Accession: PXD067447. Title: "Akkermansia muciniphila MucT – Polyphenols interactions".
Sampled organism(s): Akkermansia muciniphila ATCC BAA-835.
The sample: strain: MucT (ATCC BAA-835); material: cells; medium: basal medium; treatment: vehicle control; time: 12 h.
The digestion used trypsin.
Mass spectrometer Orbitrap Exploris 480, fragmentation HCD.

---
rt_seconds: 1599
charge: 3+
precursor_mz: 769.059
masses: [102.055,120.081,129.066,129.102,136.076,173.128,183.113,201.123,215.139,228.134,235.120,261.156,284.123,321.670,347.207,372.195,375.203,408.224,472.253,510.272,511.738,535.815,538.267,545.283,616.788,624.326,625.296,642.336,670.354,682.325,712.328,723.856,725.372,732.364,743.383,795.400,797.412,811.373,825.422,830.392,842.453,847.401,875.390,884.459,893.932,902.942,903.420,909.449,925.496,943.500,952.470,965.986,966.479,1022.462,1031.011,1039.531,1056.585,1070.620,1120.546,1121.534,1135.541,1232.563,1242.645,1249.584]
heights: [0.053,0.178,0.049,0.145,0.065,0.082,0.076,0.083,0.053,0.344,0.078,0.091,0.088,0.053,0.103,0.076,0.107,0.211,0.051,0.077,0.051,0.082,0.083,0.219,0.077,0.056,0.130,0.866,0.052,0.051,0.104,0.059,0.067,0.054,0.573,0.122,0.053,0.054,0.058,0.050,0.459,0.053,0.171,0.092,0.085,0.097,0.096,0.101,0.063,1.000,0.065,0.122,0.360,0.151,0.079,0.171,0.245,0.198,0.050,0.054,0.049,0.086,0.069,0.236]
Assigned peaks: 261.16 [y3 +GGK] | 408.22 [y4 +F] | 545.28 [y5 +H] | 642.34 [y6 +P] | 321.67 [y6^2+] | 743.38 [y7 +T] | 372.20 [y7^2+] | 842.45 [y8 +V] | 943.50 [y9 +T] | 472.25 [y9^2+] | 1056.59 [y10 +I] | 1242.65 [y12 +GE] | 670.35 [y13^2+ +P] | 884.46 [y17^2+] | 965.99 [y18^2+ +Y] | 1039.53 [y19^2+ +F] | 129.07 [b2 +AG] | 228.13 [b3 +V] | 375.20 [b4 +F] | 538.27 [b5 +Y] | 795.40 [b7 +KE] | 909.45 [b8 +N] | 1120.55 [b11 +GPG] | 1249.58 [b12 +E] | 625.30 [b12^2+] | 732.36 [b14^2+ +IT] | 129.10 [y1-H2O] | 725.37 [y7-H2O] | 825.42 [y8-NH3] | 925.50 [y9-H2O] | 1031.01 [y19-NH3^2+] | 1232.56 [b12-NH3] | 616.79 [b12-NH3^2+] | 723.86 [b14-NH3^2+] | 347.21 [a4] | 510.27 [a5] | 173.13 [internal TV-CO] | 183.11 [internal TV-H2O] | 201.12 [internal TV] | 215.14 [internal IT] | 235.12 [internal PH] | 284.12 [internal PGE] | 102.06 [immonium E] | 120.08 [immonium F] | 136.08 [immonium Y]
Proposed peptide: AGVFYKENGPGEITVTPHFGGK
Probability correct: 0.99
Elemental formula: C106H157N27O31
Intensity explained: 79%
Bonds covered: 17 of 21
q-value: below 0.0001
From protein: Oxidoreductase domain protein (Amuc_2166, B2UPU5)
Protein positions: 336-357
Measured neutral mass: 2304.155 Da